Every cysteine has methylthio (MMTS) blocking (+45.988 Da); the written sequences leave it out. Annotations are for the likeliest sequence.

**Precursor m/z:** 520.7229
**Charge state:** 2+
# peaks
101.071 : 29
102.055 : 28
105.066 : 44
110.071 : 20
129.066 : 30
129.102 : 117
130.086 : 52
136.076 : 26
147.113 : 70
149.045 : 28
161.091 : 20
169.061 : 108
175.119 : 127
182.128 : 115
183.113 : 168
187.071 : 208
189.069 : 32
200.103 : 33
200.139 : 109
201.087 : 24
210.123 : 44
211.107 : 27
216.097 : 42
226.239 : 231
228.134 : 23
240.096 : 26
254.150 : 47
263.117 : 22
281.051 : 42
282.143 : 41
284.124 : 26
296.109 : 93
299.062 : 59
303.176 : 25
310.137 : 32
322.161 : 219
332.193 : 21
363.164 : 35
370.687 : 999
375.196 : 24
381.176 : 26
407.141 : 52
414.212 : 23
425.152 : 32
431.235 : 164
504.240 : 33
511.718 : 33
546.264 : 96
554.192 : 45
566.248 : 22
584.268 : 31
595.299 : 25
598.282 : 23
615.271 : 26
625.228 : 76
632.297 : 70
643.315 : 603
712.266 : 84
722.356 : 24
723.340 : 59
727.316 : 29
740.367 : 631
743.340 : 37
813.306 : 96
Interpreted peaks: 147.113 y1, 296.109 y2, 425.152 y3, 554.192 y4, 625.228 y5, 712.266 y6, 813.306 y7, 228.134 b2, 129.102 y1-H2O, 130.086 y1-NH3, 407.141 y3-H2O, 210.123 b2-H2O, 211.107 b2-NH3, 598.282 b6-H2O, 727.316 b7-H2O, 101.071 a1, 200.139 a2, 511.718 parent-H2O^2, 102.055 imm E
Ranked matches:
1. QVTSAEECK (almost certain, 99%)
Modified residues: only the fixed ones
Chemical formula: C40H69N11O17S2
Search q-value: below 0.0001
Protein match: Transportin-3 (TNPO3, Q9Y5L0)
Position in protein: 901-909
Protein's organism: Homo sapiens
Order not fixed by the main ion series: Q1-V2

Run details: Taxon: Homo sapiens. The sample: strain: HEK293T; material: whole-cell lysate; extract: none (whole-cell digest); pool: Control-PEROXO and HA-PEROXO cells combined, high pH fractionated. Digestion was done with trypsin. Measured on Q Exactive HF-X.